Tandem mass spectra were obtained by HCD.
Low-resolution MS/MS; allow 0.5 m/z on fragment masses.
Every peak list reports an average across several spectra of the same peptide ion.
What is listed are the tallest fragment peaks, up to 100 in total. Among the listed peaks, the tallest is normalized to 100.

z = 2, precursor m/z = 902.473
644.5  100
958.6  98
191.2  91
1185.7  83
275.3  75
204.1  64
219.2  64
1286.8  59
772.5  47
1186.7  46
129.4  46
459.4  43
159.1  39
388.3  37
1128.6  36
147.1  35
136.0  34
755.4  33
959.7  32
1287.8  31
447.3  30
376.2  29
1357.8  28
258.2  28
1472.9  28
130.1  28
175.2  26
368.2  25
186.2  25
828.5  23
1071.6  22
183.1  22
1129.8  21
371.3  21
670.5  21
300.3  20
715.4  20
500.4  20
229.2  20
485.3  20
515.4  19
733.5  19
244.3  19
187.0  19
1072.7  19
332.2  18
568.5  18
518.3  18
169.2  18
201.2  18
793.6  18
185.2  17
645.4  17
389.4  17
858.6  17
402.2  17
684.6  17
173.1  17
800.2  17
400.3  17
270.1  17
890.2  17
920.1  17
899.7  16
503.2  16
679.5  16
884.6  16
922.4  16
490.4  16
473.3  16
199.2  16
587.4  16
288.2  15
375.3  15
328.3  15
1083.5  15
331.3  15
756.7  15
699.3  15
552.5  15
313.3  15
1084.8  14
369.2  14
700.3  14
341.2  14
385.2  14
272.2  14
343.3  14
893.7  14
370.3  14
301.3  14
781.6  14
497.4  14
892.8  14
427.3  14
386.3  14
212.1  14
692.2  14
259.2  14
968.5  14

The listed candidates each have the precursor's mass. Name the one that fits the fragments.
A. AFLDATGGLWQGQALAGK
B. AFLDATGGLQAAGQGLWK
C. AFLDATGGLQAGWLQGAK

A fits best.

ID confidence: 0.99
Peak labels:
644.5	y7
958.6	y9
191.2	a2
1185.7	y12
275.3	y3
204.1	y2
219.2	b2
1286.8	y13
772.5	y8
1186.7	y12+i
459.4	y5
159.1	W immonium
388.3	y4
1128.6	y11
147.1	y1
959.7	y9+i
1287.8	y13+i
447.3	b4
1357.8	y14
258.2	y3-NH3
1472.9	y15
186.2	y2-H2O
828.5	b9-H2O
1071.6	y10
1129.8	y11+i
371.3	y4-NH3
715.4	b8-H2O
500.4	b5-H2O
733.5	b8
1072.7	y10+i
332.2	b3
518.3	b5
201.2	b2-H2O
793.6	y16²⁺
645.4	y7+i
679.5	y14²⁺
490.4	a5
587.4	y6
893.7	prec-H2O²⁺